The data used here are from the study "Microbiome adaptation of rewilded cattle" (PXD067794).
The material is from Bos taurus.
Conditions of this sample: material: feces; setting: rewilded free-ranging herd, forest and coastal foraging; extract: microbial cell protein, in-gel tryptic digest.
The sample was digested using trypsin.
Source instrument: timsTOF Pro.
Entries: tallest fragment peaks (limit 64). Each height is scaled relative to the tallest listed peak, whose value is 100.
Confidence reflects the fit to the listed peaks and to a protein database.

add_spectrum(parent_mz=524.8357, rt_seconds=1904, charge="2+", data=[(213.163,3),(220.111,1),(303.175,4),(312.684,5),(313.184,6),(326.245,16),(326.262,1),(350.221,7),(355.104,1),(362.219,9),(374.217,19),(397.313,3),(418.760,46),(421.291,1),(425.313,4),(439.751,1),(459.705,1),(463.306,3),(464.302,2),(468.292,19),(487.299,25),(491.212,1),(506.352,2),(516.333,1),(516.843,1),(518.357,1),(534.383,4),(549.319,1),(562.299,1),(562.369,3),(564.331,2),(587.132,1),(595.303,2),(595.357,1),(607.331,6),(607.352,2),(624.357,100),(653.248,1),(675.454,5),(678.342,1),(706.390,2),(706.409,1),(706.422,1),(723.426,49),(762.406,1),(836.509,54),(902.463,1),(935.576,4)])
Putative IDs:
1) LVLVHLAQR	0.99
Mods: none
Calculated monoisotopic mass: 1047.6553 Da
Matched intensity: 91%
Backbone bonds with an ion: 7 of 8
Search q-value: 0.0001
From protein: Hexokinase-3 (HK3, A0A3Q1LR63)
Protein positions: 321-329
Species: Bos taurus
Peak labels: y2 (303.175), y3 (374.217), y4 (487.299), y5 (624.357), y5(2+) (312.684), y6 (723.426), y6(2+) (362.219), y7 (836.509), y7(2+) (418.760), y8 (935.576), y8(2+) (468.292), b2 (213.163), b3 (326.245), b4 (425.313), b5 (562.369), b6 (675.454), y5-17 (607.331), y6-17 (706.409), int(LAQ) (313.184), int(LVH) (350.221), int(LVHL) (463.306)